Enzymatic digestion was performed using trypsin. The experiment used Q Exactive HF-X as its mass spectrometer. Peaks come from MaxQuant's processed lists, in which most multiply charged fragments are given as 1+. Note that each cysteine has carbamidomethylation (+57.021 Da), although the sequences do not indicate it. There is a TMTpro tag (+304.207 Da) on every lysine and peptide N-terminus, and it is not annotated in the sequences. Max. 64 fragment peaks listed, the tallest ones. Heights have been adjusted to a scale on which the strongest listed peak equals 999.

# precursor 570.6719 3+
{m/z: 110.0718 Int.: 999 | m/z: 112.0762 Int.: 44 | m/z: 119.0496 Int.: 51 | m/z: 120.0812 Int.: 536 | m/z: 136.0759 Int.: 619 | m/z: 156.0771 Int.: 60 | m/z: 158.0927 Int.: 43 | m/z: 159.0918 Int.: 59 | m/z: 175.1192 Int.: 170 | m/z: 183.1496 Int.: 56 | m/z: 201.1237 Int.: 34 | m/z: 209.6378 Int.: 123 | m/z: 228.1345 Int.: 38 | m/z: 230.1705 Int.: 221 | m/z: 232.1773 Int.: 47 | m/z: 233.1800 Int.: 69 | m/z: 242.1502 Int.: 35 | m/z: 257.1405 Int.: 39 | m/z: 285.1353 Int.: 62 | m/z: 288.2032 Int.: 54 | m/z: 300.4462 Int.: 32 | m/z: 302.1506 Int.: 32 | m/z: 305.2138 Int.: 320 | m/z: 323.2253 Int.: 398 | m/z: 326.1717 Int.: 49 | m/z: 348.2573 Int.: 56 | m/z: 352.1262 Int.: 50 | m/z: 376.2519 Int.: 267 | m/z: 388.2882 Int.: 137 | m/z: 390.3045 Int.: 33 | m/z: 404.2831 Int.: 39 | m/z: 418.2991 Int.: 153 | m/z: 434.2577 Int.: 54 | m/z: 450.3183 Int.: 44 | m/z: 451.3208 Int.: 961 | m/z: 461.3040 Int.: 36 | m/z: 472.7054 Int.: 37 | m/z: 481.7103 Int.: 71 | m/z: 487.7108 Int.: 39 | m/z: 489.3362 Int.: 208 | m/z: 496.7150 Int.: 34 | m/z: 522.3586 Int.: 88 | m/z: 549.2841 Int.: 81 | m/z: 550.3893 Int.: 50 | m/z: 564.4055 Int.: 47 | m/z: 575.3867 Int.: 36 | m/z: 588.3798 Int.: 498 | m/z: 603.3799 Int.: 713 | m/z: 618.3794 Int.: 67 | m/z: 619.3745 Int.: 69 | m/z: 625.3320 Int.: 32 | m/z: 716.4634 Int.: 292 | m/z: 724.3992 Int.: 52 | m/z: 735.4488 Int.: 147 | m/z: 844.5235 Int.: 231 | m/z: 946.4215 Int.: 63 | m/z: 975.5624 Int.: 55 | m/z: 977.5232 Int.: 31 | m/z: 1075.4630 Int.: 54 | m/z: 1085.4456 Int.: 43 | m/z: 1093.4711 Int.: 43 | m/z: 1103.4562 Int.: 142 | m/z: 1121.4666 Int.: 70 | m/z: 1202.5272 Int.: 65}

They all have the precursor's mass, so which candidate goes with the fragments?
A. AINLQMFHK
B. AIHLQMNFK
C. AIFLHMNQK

The answer is A. Counting the matched b and y ions gives 9 for A, 3 for B and 3 for C.

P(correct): 99%
Peak annotations: y(1) +K = 451.3208, y(2) +H = 588.3798, y(3) +F = 735.4488, b(1) +A = 376.2519, b(2) +I = 489.3362, b(3) +N = 603.3799, b(4) +L = 716.4634, b(5) +Q = 844.5235, b(6) +M = 975.5624, y(5)-17 = 977.5232, a(1) = 348.2573, a(3) = 575.3867, int IN = 228.1345, int LQ = 242.1502, int FH-28 = 257.1405, int FH = 285.1353, imm(H) = 110.0718, imm(F) = 120.0812, cleaved tag = 305.2138